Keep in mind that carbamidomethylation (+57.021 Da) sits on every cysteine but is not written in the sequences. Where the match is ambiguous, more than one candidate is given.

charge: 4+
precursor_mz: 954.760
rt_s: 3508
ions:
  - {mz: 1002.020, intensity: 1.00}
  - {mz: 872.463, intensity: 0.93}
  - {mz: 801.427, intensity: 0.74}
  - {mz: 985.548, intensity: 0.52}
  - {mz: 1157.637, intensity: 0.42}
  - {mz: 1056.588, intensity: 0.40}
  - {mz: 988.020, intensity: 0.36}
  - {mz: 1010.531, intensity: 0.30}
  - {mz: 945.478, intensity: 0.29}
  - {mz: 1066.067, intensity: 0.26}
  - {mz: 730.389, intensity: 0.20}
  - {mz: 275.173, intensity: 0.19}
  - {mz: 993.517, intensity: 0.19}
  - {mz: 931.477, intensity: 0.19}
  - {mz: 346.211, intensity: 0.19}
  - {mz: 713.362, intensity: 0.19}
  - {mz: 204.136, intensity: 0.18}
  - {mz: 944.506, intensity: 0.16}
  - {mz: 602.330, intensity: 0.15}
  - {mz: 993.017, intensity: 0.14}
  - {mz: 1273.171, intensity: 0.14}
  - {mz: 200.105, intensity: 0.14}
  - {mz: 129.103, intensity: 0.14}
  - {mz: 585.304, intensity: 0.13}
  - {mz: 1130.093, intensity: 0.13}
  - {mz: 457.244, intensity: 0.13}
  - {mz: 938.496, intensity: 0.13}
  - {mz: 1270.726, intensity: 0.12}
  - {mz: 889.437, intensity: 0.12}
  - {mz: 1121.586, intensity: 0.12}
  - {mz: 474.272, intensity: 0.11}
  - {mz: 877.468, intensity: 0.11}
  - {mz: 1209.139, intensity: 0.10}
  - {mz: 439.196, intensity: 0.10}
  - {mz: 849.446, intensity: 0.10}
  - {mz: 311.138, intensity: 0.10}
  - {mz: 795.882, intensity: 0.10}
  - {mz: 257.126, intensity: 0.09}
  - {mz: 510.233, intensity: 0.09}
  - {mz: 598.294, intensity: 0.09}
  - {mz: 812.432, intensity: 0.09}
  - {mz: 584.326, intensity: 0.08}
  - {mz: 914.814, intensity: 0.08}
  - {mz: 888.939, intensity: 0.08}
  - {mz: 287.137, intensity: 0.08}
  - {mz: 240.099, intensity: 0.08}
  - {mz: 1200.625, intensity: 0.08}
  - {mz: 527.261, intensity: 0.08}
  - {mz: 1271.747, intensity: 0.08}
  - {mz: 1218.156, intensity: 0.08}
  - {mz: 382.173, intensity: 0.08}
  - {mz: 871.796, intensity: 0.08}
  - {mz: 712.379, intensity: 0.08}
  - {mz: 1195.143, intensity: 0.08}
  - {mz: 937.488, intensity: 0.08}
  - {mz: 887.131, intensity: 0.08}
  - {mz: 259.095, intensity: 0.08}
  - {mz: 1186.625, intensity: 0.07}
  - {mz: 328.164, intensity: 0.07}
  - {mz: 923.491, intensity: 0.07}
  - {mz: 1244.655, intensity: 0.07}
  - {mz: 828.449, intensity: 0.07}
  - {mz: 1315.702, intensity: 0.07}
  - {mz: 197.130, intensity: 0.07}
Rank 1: EEVFWRNYFYRVSLIKQSAQLTALAAQQQAAGK selected as M+1
P(correct): 90%
Mods: none
Calculated mass: 3813.9955 Da
Backbone bonds with an ion: 20 of 32
From protein: Synapse-associated protein 1 (SYAP1, Q96A49)
Position in protein: 195-227
Protein's organism: Homo sapiens
Observed mass: 3815.011 Da (M+1 peak)
Order not shown by the fragments: V3-R11, V12-S13, S18-A19, G32-K33
Assigned peaks: 129.10 = y1-H2O, 200.11 = int. AQ, 204.14 = y2, 257.13 = int. QQ, 259.10 = b2, 275.17 = y3, 287.14 = int. QSA, 328.16 = int. AQQ, 346.21 = y4, 457.24 = y5-NH3, 474.27 = y5, 585.30 = y6-NH3, 602.33 = y6, 713.36 = y7-NH3, 730.39 = y7, 795.88 = b11 2+, 801.43 = y8, 872.46 = y9, 888.94 = b13 2+, 889.44 = b13 2+ isotope, 945.48 = b14 2+, 985.55 = y10, 993.02 = b15-H2O 2+, 993.52 = b15-NH3 2+, 1002.02 = b15 2+, 1056.59 = y11, 1066.07 = b16 2+, 1121.59 = b17-NH3 2+, 1130.09 = b17 2+, 1157.64 = y12, 1200.63 = b19-NH3 2+, 1209.14 = b19 2+, 1270.73 = y13, 1273.17 = b20 2+

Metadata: Source species: Homo sapiens. Proteins were cut into peptides with trypsin. The spectra were recorded with HCD fragmentation.